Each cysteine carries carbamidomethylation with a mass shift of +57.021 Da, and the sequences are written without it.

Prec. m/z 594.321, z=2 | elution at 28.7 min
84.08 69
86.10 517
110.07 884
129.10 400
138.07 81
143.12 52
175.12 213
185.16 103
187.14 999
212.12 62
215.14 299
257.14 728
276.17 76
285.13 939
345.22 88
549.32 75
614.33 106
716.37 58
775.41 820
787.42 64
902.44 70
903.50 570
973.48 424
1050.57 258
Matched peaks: [(175.12, "y1"), (775.41, "y6"), (903.50, "y7"), (1050.57, "y8"), (285.13, "b2"), (257.14, "a2"), (276.17, "int. FK"), (84.08, "imm(K-NH3)"), (86.10, "imm(L/I)"), (110.07, "imm(H)")]
Top candidate: HFKPEFLNR
Match confidence: 99%
Modified residues: none; Molecular formula: C56H82N16O13; Theoretical neutral mass: 1186.6247 Da; Backbone bonds with an ion: 4 of 8; Observed mass: 1186.627 Da

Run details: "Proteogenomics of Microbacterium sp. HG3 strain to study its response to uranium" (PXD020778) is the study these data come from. This sample is of Microbacterium sp. origin. Conditions of this sample: strain: HG3. Digestion: trypsin. Spectra from Q Exactive HF.